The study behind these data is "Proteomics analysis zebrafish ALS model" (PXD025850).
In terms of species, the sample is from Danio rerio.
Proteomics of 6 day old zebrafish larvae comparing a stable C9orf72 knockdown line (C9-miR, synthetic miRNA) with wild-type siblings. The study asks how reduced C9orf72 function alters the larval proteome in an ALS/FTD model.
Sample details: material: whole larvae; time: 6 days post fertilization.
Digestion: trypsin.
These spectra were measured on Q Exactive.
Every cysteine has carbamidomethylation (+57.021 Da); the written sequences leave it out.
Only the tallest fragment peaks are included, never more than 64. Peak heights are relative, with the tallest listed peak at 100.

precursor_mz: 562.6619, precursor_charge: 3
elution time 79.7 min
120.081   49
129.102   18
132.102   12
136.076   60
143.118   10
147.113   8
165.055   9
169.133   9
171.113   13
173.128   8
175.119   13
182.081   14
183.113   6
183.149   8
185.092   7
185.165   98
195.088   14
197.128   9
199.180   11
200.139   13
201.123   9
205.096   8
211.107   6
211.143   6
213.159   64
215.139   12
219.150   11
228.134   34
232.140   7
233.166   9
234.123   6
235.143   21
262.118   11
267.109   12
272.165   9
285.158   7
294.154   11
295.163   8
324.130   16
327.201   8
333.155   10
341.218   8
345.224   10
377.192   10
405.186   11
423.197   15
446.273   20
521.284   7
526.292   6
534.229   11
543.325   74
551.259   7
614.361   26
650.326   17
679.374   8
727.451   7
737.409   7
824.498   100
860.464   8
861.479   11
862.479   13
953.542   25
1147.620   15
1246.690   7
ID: VLVQVGHEPLAPTLGR
Estimated probability: 99%
Chemical formula: C76H128N22O21
Precursor mass error: +0.8 ppm
Bonds covered: 12 of 15
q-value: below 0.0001
From protein: Mitochondrial carrier homolog 2 (mtch2, Q9PUL9)
Residues: 26-41
Taxon: Danio rerio
Order not fixed by the main ion series: V1-L2, V3-Q4, G6-H7
Marked peaks: 175.119: y1, 232.140: y2, 345.224: y3, 446.273: y4, 543.325: y5, 272.165: y5²⁺, 614.361: y6, 727.451: y7, 824.498: y8, 953.542: y9, 1147.620: y11, 1246.690: y12, 737.409: y14²⁺, 213.159: b2, 862.479: b8, 185.165: a2, 143.118: LG-CO internal, 171.113: LG internal, 183.149: PL-CO internal, 195.088: GH internal, 197.128: TL-H2O internal, 200.139: VQ-CO internal, 211.143: PL internal, 215.139: TL internal, 228.134: VQ internal, 267.109: HE internal, 285.158: QVG internal, 294.154: VGH internal, 324.130: GHE internal, 327.201: VQV internal, 341.218: LVQ internal, 423.197: VGHE internal